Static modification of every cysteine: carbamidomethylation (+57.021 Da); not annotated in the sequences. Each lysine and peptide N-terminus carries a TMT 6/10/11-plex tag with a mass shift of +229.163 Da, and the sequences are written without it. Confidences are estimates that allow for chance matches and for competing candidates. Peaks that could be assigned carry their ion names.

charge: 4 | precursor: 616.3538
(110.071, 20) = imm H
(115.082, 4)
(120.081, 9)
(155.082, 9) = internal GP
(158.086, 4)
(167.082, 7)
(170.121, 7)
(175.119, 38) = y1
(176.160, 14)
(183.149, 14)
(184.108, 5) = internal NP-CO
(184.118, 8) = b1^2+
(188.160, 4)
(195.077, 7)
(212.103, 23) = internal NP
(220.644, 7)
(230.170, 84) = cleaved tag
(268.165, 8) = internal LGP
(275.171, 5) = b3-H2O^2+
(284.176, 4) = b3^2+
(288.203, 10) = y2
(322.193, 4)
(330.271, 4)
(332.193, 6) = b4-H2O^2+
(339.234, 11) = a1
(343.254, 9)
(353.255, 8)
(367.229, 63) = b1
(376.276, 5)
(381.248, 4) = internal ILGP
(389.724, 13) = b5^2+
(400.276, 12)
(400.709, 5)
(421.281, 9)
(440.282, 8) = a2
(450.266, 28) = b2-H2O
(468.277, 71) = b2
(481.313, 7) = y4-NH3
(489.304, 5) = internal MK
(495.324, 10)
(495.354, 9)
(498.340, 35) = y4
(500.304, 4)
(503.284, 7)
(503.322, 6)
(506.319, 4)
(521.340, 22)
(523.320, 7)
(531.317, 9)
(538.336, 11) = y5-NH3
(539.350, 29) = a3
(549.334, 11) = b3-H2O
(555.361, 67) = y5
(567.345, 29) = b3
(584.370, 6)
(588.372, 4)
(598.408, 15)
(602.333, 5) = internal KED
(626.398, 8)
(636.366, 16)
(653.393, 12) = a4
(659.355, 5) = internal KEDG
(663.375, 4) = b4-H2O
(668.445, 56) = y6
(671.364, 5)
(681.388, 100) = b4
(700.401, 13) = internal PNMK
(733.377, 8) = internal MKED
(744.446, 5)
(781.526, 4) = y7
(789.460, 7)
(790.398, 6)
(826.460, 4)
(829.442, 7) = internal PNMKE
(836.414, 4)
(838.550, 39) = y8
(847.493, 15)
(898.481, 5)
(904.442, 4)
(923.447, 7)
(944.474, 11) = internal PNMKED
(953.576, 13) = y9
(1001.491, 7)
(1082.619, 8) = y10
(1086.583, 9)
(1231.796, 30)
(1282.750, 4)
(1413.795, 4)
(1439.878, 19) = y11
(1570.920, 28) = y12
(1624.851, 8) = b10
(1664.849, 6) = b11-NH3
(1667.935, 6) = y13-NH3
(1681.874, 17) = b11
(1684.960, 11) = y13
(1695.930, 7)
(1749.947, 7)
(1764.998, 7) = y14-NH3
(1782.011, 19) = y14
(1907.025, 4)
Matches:
  HTVNPNMKEDGILGPIIR	firm
Mods: only the fixed ones; Mass error: -0.8 ppm; Share of listed intensity explained: 72%; Bonds covered: 16 of 17; Organism: Homo sapiens; Order not shown by the fragments: P15-I16

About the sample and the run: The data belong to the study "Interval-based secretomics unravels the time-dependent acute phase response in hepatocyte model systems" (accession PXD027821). The sample was sourced from Homo sapiens. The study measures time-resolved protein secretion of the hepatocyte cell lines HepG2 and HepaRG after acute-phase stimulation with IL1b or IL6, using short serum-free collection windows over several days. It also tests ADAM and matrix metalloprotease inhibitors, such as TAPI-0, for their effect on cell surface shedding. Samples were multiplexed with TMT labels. Sample conditions: material: secretome (cell culture supernatant). The peptides come from proteins digested with trypsin. Instrument for these spectra: Q Exactive.